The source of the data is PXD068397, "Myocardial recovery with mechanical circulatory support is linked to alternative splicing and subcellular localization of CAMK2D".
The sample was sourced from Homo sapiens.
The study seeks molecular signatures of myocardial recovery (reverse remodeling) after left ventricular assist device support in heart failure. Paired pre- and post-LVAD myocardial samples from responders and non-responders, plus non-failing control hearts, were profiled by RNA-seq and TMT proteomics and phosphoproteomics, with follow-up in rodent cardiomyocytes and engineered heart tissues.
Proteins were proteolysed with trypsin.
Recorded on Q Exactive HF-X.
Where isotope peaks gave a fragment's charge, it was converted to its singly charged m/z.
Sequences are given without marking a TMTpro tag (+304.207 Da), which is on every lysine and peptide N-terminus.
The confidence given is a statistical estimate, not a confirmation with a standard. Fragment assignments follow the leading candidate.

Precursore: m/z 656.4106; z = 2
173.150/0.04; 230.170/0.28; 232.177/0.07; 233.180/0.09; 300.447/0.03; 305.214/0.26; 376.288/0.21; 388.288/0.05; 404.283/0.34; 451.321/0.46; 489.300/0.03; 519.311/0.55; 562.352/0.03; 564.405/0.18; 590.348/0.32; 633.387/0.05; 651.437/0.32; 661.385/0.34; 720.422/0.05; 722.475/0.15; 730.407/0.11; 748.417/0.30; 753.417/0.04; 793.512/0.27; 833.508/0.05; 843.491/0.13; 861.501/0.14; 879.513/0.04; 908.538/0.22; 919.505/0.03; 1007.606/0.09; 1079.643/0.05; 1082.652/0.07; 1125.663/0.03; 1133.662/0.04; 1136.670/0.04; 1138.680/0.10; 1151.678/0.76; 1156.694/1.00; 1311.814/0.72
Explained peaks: 305.214 (intact tag), 376.288 (a(1)), 404.283 (b(1)), 451.321 (y(1)), 519.311 (b(2)), 562.352 (a(3)), 564.405 (y(2)), 590.348 (b(3)), 633.387 (a(4)), 651.437 (y(3)), 661.385 (b(4)), 720.422 (a(5)), 722.475 (y(4)), 730.407 (b(5)-H2O), 748.417 (b(5)), 793.512 (y(5)), 833.508 (a(6)), 843.491 (b(6)-H2O), 861.501 (b(6)), 908.538 (y(6)), 1311.814 (parent)
First choice: VDAASLK (prob. 0.99)
PTMs: only the fixed ones
Formula: C46[13C]14H104N10[15N]4O17
Calculated monoisotopic mass: 1310.8055 Da
Error: +0.9 ppm
Bonds covered: 6 of 6